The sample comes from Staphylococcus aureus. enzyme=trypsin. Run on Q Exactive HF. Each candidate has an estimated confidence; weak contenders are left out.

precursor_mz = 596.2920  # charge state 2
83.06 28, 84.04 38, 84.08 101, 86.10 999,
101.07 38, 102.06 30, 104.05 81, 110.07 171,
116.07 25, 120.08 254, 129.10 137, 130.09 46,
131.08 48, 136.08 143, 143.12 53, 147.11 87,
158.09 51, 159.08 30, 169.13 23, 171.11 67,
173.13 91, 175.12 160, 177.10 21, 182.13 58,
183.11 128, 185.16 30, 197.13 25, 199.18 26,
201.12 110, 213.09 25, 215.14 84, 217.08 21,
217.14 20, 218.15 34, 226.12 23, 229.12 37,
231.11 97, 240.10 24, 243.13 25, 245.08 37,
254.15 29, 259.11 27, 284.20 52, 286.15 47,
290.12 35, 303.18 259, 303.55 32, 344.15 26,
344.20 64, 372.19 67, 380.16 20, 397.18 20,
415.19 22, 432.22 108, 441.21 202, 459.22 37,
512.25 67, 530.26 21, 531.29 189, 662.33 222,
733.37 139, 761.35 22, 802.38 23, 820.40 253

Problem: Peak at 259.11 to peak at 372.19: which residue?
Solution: The residue mass of leucine or isoleucine (L/I) is 113.08, which matches the gap of 113.08.

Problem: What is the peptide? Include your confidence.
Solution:
* [Gln->pyro-Glu]-QFISAMVEQR (confidence 90%)

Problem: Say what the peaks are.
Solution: a1 (84.04), L/I immonium (86.10), Q immonium (101.07), E immonium (102.06), M immonium (104.05), F immonium (120.08), internal SA-28 (131.08), y1-17 (158.09), internal SA (159.08), internal IS-28 (173.13), y1 (175.12), internal IS-18 (183.11), internal IS (201.12), internal VE (229.12), a2 (231.11), b2 (259.11), y2-17 (286.15), internal SAM (290.12), y2 (303.18), a3 (344.20), b3 (372.19), y3-17 (415.19), y3 (432.22), b4-18 (441.21), b4 (459.22), b5-18 (512.25), b5 (530.26), y4 (531.29), y5 (662.33), y6 (733.37), y7-18 (802.38), y7 (820.40)

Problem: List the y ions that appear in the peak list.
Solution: y1, y2, y3, y4, y5, y6 and y7.

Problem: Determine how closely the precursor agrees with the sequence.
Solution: Calculated m/z: 596.2950; error: -5.0 ppm.

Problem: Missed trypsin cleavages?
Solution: The peptide contains none.

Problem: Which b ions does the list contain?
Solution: b2, b3, b4 and b5.